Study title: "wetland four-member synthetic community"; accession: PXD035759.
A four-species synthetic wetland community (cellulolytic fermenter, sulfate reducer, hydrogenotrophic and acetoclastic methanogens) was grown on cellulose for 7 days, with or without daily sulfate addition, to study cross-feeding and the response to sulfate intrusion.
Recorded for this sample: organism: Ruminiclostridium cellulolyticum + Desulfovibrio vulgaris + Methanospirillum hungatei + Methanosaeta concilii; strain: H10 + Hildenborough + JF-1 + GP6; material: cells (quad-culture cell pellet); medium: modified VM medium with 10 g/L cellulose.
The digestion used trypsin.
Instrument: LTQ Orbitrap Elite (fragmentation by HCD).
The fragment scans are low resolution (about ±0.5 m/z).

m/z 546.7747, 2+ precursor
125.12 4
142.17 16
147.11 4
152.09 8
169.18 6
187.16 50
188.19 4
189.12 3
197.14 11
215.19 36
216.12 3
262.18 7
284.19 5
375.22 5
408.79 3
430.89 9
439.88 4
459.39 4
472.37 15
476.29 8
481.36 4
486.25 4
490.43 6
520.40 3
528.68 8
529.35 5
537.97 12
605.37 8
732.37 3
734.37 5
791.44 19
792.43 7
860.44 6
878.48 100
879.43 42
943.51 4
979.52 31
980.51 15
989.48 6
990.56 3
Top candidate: LTSGEETLDK, 99%
Modifications: none
Mass error: +0.2 ppm
Bonds covered: 9 of 9
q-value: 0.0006
From protein: Peptidyl-prolyl cis-trans isomerase (Ccel_3079, B8I939)
Taxon: Ruminiclostridium cellulolyticum
Fragment matches:
y8 878.48
a2 187.16
y8 13C 879.43
b2 215.19
y9 979.52
y7 791.44
y9 13C 980.51
parent-18^2+ 537.97
b2-18 197.14
y8-18^2+ 430.89
y5 605.37
y4 476.29
y7 13C 792.43
y2 262.18
y8-18 860.44
y9^2+ 490.43
b3-18 284.19
y3 375.22
y6 734.37
y1 147.11
y8^2+ 439.88
y4-17 459.39